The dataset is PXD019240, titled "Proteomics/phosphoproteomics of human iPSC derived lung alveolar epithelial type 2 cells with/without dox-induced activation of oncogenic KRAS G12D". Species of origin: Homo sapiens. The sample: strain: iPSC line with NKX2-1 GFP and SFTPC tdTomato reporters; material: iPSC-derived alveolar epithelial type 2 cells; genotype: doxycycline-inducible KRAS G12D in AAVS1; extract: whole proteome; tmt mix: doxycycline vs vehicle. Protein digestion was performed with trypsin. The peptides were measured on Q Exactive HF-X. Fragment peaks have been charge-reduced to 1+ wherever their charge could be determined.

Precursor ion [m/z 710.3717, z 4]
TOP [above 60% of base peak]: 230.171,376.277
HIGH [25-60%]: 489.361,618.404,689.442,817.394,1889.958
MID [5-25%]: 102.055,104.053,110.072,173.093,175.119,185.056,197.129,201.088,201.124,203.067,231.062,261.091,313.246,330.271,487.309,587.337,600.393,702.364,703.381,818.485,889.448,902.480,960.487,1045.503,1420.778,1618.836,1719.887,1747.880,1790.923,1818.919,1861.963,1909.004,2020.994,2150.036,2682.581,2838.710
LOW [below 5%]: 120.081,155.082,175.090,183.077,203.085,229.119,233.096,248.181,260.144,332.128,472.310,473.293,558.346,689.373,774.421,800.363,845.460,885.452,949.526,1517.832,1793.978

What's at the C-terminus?
That is lysine (K).

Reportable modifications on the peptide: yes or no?
Reportable modification: yes; a TMT 6/10/11-plex tag on K4, a TMT 6/10/11-plex tag on K10 and a TMT 6/10/11-plex tag on K19.

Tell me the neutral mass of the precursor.
Evaluating 4 × (m/z − 1.00728) gives 2837.458 Da.

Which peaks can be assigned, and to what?
376.28 y1 +K[TMT6plex]; 489.36 y2 +I; 618.40 y3 +E; 689.44 y4 +A; 818.49 y5 +E; 949.53 y6 +M; 1793.98 y12; 1909.00 y13 +D; 231.06 b2 +DD; 702.36 b4 +NK[TMT6plex]; 817.39 b5 +D; 1045.50 b7 +ID; 1618.84 b10 +SEK[TMT6plex]; 1747.88 b11 +E; 1818.92 b12 +A; 1889.96 b13 +A; 2020.99 b14 +M; 2150.04 b15 +E; 600.39 y3-H2O; 845.46 y11-NH3++; 800.36 b5-NH3; 203.07 a2; 1719.89 a11; 1790.92 a12; 1861.96 a13; 173.09 int. EA-CO; 175.09 int. AM-CO; 183.08 int. EA-H2O; 201.09 int. EA; 201.12 int. DI-CO; 203.09 int. AM; 229.12 int. DI; 233.10 int. ME-CO; 261.09 int. ME; 332.13 int. AME; 472.31 int. NK[TMT6plex]; 473.29 int. K[TMT6plex]D; 487.31 int. EK[TMT6plex]; 558.35 int. K[TMT6plex]EA; 587.34 int. DNK[TMT6plex]; 689.37 int. DSEK[TMT6plex]; 703.38 int. SEK[TMT6plex]E; 102.06 imm E; 104.05 imm M; 230.17 tag ion

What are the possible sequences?
DDNK[TMT6plex]DIDSEK[TMT6plex]EAAMEAEIK[TMT6plex] - 0.99

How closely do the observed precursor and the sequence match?
Calculated m/z: 710.3716; error: +0.1 ppm.

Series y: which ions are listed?
y1, y2, y3, y4, y5, y6, y12 and y13.

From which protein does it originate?
Transcription elongation regulator 1 (TCERG1, O14776), residues 631 to 649.